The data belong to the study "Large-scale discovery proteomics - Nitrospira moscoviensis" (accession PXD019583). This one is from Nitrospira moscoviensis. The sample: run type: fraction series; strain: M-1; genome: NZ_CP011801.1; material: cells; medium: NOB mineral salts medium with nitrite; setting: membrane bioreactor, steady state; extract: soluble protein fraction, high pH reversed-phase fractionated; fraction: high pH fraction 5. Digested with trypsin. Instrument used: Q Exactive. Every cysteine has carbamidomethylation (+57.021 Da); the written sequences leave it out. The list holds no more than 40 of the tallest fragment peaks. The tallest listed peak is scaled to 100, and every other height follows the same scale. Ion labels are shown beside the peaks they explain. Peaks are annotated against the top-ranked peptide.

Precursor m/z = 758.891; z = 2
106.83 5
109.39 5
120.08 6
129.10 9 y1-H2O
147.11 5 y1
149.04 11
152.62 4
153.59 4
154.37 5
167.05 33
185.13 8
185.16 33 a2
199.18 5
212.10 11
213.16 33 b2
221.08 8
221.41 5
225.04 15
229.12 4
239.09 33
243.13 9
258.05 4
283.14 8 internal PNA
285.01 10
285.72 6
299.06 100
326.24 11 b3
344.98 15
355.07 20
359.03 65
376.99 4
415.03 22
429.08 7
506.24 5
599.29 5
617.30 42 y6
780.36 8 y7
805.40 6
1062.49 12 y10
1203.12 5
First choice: VILEPNAYPGMANK (90%)
Molecular formula: C68H109N17O20S
Calculated mass: 1515.7755 Da
Explained intensity: 27%
Bonds covered: 6 of 13
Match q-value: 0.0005
From protein: UDP-N-acetylglucosamine--N-acetylmuramyl-(pentapeptide) pyrophosphoryl-undecaprenol N-acetylglucosamine transferase (murG, A0A0K2G7X5)
Protein positions: 119-132
Species: Nitrospira moscoviensis
Observed mass: 1515.767 Da